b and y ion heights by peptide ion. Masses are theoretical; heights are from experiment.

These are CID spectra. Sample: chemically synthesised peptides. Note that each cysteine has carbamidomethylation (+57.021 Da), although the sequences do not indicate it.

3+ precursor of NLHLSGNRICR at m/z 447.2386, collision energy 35
556.791: 100 [y9^2]
488.261: 33 [y8^2]
431.719: 32 [y7^2]
622.331: 15 [b6]
365.193: 12 [b3]
335.150: 8 [y2]
311.669: 7 [b6^2]
175.119: 5 [y1]
478.277: 5 [b4]
388.203: 4 [y6^2]
228.134: 4 [b2]
302.671: 4 [y4^2]
613.333: 3 [y10^2]
183.100: 3 [b3^2]
583.298: 3 [b10^2]
604.335: 2 [y4]
359.693: 2 [y5^2]
565.309: 2 [b5]
503.283: 2 [b9^2]
283.158: 1 [b5^2]
862.431: 1 [y7]
718.378: 1 [y5]
168.078: 1 [y2^2]
736.374: 1 [b7]
448.234: 1 [y3]
892.475: 1 [b8]
775.399: 1 [y6]

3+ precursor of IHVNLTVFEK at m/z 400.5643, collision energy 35
339.700: 100 [b6^2]
522.292: 92 [y4]
423.224: 51 [y3]
577.346: 24 [b5]
389.235: 19 [b7^2]
261.650: 17 [y4^2]
312.174: 15 [y5^2]
623.340: 14 [y5]
678.393: 10 [b6]
464.262: 8 [b4]
289.176: 7 [b5^2]
251.150: 3 [b2]
212.116: 3 [y3^2]
368.716: 2 [y6^2]
527.290: 2 [b9^2]
276.155: 2 [y2]
147.113: 2 [y1]
777.462: 1 [b7]
462.769: 1 [b8^2]
350.219: 1 [b3]
475.271: 1 [y8^2]
175.613: 1 [b3^2]
232.634: 1 [b4^2]
543.801: 1 [y9^2]
425.737: 1 [y7^2]
736.424: 1 [y6]
924.530: 1 [b8]

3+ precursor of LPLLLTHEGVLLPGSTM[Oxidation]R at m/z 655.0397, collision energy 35
664.308: 100 [y6]
593.863: 97 [b11^2]
332.658: 34 [y6^2]
1186.719: 18 [b11]
537.321: 17 [b10^2]
1299.803: 12 [b12]
777.392: 9 [y7]
1073.635: 9 [b10]
567.255: 6 [y5]
890.476: 5 [y8]
389.200: 5 [y7^2]
523.787: 4 [y10^2]
510.234: 3 [y4]
698.932: 2 [b13^2]
445.742: 2 [y8^2]
550.396: 2 [b5]
876.987: 2 [y16^2]
437.312: 2 [b4]
324.228: 2 [b3]
487.787: 2 [b9^2]
423.202: 1 [y3]
727.443: 1 [b14^2]
495.276: 1 [y9^2]
820.445: 1 [y15^2]
211.144: 1 [b2]
974.567: 1 [b9]
917.545: 1 [b8]
821.482: 1 [b16^2]
788.503: 1 [b7]
925.514: 1 [y17^2]
770.958: 1 [b15^2]
707.361: 1 [y13^2]
588.308: 1 [y11^2]
1046.566: 1 [y10]
459.276: 1 [b8^2]
763.903: 1 [y14^2]
322.154: 1 [y2]
895.000: 1 [b17^2]
989.545: 1 [y9]
284.131: 1 [y5^2]
1175.609: 1 [y11]
212.105: 1 [y3^2]

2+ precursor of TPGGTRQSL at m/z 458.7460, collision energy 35
408.222: 100 [y8^2]
718.384: 36 [y7]
393.199: 14 [b8^2]
199.108: 9 [b2]
661.363: 7 [y6]
359.696: 4 [y7^2]
604.341: 4 [y5]
698.358: 3 [b7]
503.294: 3 [y4]
570.299: 3 [b6]
219.134: 3 [y2]
349.683: 3 [b7^2]
815.437: 2 [y8]
256.129: 2 [b3]
414.198: 2 [b5]
785.390: 2 [b8]
313.151: 1 [b4]
347.193: 1 [y3]
285.653: 1 [b6^2]
331.185: 1 [y6^2]
132.102: 1 [y1]
302.674: 1 [y5^2]

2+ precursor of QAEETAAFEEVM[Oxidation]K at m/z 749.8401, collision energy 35
798.370: 100 [y6]
869.407: 79 [y7]
940.444: 55 [y8]
651.302: 45 [y5]
1041.492: 39 [y9]
522.259: 33 [y4]
701.310: 16 [b7]
1299.577: 14 [y11]
630.273: 14 [b6]
1170.535: 12 [y10]
977.421: 12 [b9]
393.217: 10 [y3]
848.378: 9 [b8]
294.148: 8 [y2]
1352.568: 8 [b12]
1205.532: 7 [b11]
458.188: 6 [b4]
559.236: 6 [b5]
1106.464: 6 [b10]
329.146: 5 [b3]
650.292: 3 [y11^2]
585.771: 3 [y10^2]
435.207: 3 [y7^2]
521.250: 1 [y9^2]
1370.614: 1 [y12]

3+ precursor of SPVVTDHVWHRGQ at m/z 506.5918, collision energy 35
667.342: 100 [y11^2]
568.273: 64 [y9^2]
617.807: 54 [y10^2]
736.362: 21 [b7]
497.258: 14 [y4]
460.236: 12 [y7^2]
683.337: 11 [y5]
284.160: 10 [b3]
185.092: 7 [b2]
383.229: 7 [b4]
391.706: 6 [y6^2]
686.349: 6 [b12^2]
484.277: 6 [b5]
418.219: 4 [b8^2]
368.685: 4 [b7^2]
517.749: 4 [y8^2]
360.199: 3 [y3]
147.076: 3 [y1]
599.304: 2 [b6]
715.868: 2 [y12^2]
782.406: 2 [y6]
342.172: 2 [y5^2]
835.431: 1 [b8]
249.133: 1 [y4^2]
657.839: 1 [b11^2]
919.465: 1 [y7]
579.788: 1 [b10^2]
204.098: 1 [y2]
1135.539: 1 [y9]
1021.510: 1 [b9]
511.259: 1 [b9^2]

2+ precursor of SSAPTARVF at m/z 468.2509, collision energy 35
345.700: 100 [y6^2]
690.393: 64 [y6]
381.219: 49 [y7^2]
770.416: 13 [b8]
385.711: 9 [b8^2]
761.430: 8 [y7]
246.108: 7 [b3]
166.086: 5 [y1]
593.341: 5 [y5]
492.293: 4 [y4]
671.347: 4 [b7]
421.256: 3 [y3]
175.071: 3 [b2]
265.155: 2 [y2]
424.735: 1 [y8^2]
444.209: 1 [b5]
343.161: 1 [b4]
515.246: 1 [b6]
297.174: 1 [y5^2]
336.177: 1 [b7^2]
848.462: 1 [y8]

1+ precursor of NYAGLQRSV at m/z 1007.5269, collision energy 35
803.416: 100 [b7]
890.448: 68 [b8]
730.421: 20 [y7]
893.484: 20 [y8]
659.383: 14 [y6]
647.315: 10 [b6]
349.151: 8 [b3]
602.362: 8 [y5]
489.278: 7 [y4]
519.256: 7 [b5]
361.219: 2 [y3]
406.172: 2 [b4]

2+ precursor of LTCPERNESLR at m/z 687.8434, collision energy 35
1000.452: 100 [b8]
1000.517: 100 [y8]
375.170: 68 [b3]
375.235: 68 [y3]
1200.568: 57 [b10]
387.714: 56 [y6^2]
500.729: 30 [b8^2]
500.762: 30 [y8^2]
757.366: 28 [b6]
618.321: 27 [y5]
774.422: 27 [y6]
580.777: 26 [y9^2]
631.301: 17 [y10^2]
601.265: 15 [b5]
1087.484: 14 [b9]
871.409: 11 [b7]
504.278: 10 [y4]
288.203: 4 [y2]
544.245: 4 [b9^2]
379.187: 4 [b6^2]
215.139: 3 [b2]
903.464: 2 [y7]
436.208: 2 [b7^2]
472.222: 1 [b4]
452.236: 1 [y7^2]